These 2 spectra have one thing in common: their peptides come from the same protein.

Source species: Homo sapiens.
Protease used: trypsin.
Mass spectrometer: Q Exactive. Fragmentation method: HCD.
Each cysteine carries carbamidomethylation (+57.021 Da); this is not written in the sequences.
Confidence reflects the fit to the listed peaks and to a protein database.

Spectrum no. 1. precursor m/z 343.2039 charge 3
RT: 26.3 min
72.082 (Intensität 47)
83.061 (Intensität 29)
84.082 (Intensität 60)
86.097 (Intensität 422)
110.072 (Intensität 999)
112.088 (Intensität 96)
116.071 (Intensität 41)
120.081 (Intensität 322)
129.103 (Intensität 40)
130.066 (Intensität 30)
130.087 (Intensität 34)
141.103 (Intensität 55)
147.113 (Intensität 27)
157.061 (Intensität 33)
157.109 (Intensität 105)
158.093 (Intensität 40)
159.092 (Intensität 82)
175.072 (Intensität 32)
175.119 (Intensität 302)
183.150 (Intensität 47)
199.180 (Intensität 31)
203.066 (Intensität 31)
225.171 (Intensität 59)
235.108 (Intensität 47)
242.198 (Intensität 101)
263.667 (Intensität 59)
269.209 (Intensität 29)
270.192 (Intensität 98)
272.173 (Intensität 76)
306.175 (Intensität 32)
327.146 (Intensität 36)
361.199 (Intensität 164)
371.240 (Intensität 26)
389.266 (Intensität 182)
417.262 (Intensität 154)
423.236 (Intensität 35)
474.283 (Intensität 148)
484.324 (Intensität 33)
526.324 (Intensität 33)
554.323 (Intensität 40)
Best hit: RIFHLWR, probability 99%
Marked peaks: 86.097 [Imm-L/I] | 110.072 [Imm-H] | 112.088 [Imm-R-NH3] | 120.081 [Imm-F] | 157.109 [y1-H2O] | 158.093 [y1-NH3] | 159.092 [Imm-W] | 175.119 [y1] | 242.198 [a2] | 270.192 [b2] | 306.175 [y4^2] | 361.199 [y2] | 389.266 [a3] | 417.262 [b3] | 474.283 [y3] | 526.324 [a4] | 554.323 [b4]

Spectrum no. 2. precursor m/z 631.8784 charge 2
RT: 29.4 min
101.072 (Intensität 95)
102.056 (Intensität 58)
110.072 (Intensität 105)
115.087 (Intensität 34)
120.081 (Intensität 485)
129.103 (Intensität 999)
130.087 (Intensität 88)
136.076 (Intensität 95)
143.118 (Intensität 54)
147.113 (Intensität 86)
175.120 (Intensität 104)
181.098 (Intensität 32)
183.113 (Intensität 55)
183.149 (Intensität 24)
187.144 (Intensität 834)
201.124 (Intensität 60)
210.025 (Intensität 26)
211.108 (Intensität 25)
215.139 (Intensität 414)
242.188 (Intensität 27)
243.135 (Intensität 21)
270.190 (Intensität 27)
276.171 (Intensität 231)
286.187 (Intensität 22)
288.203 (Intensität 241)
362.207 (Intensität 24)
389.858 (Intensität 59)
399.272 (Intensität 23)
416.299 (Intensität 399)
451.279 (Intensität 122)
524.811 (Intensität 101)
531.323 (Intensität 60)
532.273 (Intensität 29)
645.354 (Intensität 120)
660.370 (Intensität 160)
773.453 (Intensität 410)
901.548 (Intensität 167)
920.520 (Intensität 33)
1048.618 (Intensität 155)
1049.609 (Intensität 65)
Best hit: TLFKLEDLRK, probability 99%
Marked peaks: 102.056 [Imm-E] | 120.081 [Imm-F] | 129.103 [y1-H2O] | 130.087 [y1-NH3] | 147.113 [y1] | 187.144 [a2] | 215.139 [b2] | 242.188 [int(KL)] | 243.135 [int(LE)] | 276.171 [int(FK)] | 286.187 [y2-NH3] | 362.207 [b3] | 399.272 [y3-NH3] | 416.299 [y3] | 451.279 [y7^2] | 524.811 [y8^2] | 531.323 [y4] | 660.370 [y5] | 773.453 [y6] | 901.548 [y7] | 1048.618 [y8]

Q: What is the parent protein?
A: Unconventional myosin-Ib (MYO1B, O43795).

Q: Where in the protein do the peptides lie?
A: TLFKLEDLRK (692-701), RIFHLWR (916-922).

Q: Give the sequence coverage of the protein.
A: The coverage comes to 17 of 1136 residues, or 1%.